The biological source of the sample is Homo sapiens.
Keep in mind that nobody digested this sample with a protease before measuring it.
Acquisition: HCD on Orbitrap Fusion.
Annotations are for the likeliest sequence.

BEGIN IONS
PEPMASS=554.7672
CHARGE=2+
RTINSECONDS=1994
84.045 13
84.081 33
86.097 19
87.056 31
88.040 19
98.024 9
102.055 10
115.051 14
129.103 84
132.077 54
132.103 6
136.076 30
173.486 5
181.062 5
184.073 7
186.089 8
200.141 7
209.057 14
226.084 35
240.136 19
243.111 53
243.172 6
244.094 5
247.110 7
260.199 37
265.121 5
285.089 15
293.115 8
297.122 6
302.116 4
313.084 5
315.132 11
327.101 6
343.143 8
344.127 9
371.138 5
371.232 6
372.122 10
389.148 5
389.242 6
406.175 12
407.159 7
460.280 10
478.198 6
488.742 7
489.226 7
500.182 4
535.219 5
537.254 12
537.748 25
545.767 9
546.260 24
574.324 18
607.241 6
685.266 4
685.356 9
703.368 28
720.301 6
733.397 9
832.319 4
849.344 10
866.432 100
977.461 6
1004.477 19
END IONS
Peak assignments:
y1 +L	132.103
y2 +K	260.199
y3 +E	389.242
y4 +A	460.280
y5 +N	574.324
y6 +E	703.368
y7 +Y	866.432
b2 +NQ	243.111
b3 +Y	406.175
b4 +E	535.219
b6 +NA	720.301
b7 +E	849.344
b8++ +K	489.226
y2-NH3	243.172
y3-H2O	371.232
y6-H2O	685.356
y8-NH3	977.461
y8-H2O++	488.742
b2-NH3	226.084
b3-NH3	389.148
b7-NH3	832.319
a1	87.056
prec-H2O++	545.767
prec-NH3++	546.260
int. NA	186.089
int. EN	244.094
int. YE-CO	265.121
int. YE	293.115
int. ENA-H2O	297.122
int. ENA	315.132
int. YEN	407.159
int. YENA	478.198
imm(E-H2O)	84.045
imm(K-NH3)	84.081
imm(L/I)	86.097
imm(E)	102.055
imm(Y)	136.076
Sequence: NQYENAEKL
Probability correct: 0.99
Mods: none
Calculated monoisotopic mass: 1107.5197 Da
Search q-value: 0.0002
Protein match: Amyloid protein-binding protein 2 (APPBP2, Q92624)
Protein positions: 486-494
Taxon: Homo sapiens
Order not shown by the fragments: N1-Q2